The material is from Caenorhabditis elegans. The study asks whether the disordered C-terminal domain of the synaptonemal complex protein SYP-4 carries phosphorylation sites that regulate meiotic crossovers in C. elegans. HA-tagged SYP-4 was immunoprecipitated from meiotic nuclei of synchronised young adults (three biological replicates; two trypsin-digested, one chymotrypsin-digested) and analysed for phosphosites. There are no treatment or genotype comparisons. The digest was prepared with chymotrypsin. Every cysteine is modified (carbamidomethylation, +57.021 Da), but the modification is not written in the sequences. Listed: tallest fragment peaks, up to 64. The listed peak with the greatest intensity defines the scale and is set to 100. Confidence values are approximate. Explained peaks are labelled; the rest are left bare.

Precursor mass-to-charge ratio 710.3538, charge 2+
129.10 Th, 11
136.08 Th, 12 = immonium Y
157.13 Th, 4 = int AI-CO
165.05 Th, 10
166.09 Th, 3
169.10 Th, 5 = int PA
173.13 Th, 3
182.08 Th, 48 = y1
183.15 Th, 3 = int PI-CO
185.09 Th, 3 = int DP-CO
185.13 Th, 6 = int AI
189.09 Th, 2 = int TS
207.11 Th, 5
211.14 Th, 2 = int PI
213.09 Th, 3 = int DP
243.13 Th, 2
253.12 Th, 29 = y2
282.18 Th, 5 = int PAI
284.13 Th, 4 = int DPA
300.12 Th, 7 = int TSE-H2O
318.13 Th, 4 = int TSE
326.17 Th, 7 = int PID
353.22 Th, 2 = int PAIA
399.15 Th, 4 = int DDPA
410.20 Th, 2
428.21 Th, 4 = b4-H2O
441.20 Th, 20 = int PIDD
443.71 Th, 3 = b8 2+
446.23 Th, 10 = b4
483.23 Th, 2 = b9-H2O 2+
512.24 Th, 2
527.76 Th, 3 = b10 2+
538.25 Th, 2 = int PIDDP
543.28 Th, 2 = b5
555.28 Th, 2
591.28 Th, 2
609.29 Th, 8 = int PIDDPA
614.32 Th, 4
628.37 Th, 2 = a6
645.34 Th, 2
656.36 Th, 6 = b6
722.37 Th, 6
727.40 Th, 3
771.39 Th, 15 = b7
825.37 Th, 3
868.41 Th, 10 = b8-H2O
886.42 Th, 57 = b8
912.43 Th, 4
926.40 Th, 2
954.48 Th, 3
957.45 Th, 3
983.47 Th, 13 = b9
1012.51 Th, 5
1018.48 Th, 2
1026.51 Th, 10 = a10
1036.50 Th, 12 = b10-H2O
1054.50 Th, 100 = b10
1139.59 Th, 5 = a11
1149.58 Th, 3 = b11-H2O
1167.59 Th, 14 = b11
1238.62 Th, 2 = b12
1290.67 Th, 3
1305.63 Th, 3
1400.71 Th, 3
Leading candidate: KTSEPIDDPAIAY (confident)
Formula: C63H98N14O23
Intensity explained: 84%
Bonds covered: 9 of 12
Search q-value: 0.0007
Source protein: Translational repressor ifet-1 (ifet-1, Q20898)
Location: 257-269
Observed mass: 1418.693 Da
Residues whose order the peaks leave open: K1-E4